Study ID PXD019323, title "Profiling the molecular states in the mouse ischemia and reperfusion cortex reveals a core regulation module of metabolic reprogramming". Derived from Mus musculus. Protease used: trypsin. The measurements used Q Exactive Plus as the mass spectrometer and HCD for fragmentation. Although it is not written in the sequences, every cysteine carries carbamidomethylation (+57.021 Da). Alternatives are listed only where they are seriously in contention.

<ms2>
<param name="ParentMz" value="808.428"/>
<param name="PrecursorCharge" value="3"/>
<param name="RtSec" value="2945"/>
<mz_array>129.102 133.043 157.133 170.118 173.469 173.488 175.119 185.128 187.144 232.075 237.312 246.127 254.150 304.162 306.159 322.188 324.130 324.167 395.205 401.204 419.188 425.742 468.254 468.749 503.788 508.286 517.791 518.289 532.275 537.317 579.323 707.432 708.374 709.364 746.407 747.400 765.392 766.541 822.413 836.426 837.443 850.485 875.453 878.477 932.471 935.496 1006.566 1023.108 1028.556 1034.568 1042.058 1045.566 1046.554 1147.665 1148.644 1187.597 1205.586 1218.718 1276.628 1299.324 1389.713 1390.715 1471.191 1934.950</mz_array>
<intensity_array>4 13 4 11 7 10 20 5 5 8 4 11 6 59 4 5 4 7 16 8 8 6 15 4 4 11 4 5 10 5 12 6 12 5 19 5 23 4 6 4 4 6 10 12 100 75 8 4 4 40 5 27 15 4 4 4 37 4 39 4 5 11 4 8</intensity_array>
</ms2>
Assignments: 175.119 y1 +R, 304.162 y2 +E, 419.188 y3 +D, 532.275 y4 +L, 746.407 y5 +K[+86.0368], 875.453 y6 +E, 932.471 y7 +G, 1045.566 y8 +I, 1205.586 y9 +C, 1276.628 y10 +A, 1389.713 y11 +I, 324.167 b3 +VSH, 395.205 b4 +A, 508.286 b5 +L, 579.323 b6 +A, 708.374 b7 +E, 765.392 b8 +G, 878.477 b9 +L, 935.496 b10 +G, 468.254 b10 2+, 1034.568 b11 +V, 517.791 b11 2+, 1147.665 b12 +I, 1042.058 y19-NH3 2+, 306.159 b3-H2O, 850.485 a9, 1006.566 a11, 157.133 internal AL-CO, 185.128 internal AL, 232.075 internal AC, 322.188 internal HAL, 401.204 internal GEK[+86.0368], 133.043 imm C(cam), 518.289 b11 2+ 13C
Leading candidate: VSHALAEGLGVIACIGEK[+86.0368]LDER
Reliability: 0.90
Formula: C104H175N29O35S | Calculated mass: 2422.2526 Da | Intensity explained: 78% | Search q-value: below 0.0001 | Protein: Triosephosphate isomerase (Tpi1, P17751) | Position in protein: 114-135 | Measured neutral mass: 2422.262 Da | Order taken from the database: V1-H3